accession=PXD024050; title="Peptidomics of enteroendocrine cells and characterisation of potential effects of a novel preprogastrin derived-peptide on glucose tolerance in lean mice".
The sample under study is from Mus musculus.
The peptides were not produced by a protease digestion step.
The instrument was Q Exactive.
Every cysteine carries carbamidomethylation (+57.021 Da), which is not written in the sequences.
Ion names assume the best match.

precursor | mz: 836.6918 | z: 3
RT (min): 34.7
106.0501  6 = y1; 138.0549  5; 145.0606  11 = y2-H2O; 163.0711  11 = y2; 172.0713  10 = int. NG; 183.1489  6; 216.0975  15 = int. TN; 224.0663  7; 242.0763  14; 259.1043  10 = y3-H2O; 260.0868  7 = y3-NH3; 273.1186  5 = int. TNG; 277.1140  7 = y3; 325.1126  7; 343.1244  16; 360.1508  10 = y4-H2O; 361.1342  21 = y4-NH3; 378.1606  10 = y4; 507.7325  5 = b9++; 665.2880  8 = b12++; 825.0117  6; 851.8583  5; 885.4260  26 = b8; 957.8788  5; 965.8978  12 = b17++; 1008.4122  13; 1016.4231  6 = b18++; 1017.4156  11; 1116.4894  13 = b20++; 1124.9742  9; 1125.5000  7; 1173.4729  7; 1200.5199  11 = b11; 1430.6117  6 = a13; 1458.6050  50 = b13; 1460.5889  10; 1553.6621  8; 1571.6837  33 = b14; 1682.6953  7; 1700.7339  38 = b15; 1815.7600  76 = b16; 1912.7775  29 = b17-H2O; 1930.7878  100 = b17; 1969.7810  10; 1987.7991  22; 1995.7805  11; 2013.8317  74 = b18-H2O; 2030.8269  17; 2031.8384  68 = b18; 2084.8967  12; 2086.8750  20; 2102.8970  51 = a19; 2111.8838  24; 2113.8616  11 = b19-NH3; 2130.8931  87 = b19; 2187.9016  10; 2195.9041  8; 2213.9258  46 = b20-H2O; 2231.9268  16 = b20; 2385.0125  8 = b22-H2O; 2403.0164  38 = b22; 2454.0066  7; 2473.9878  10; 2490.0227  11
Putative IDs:
- ERRSGPSDEGEEEIEDDTVTNGS (prob. 99%)
PTMs: none; Elemental formula: C97H154N30O48; Monoisotopic mass: 2507.0532 Da; Precursor error: +0.2 ppm; Explained intensity: 75%; Backbone bonds with an ion: 14 of 22; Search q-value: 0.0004; Protein: U2 small nuclear ribonucleoprotein A' (Snrpa1, P57784); Location: 233-255; Species: Mus musculus; Residues whose order the peaks leave open: E1-D8, G10-E11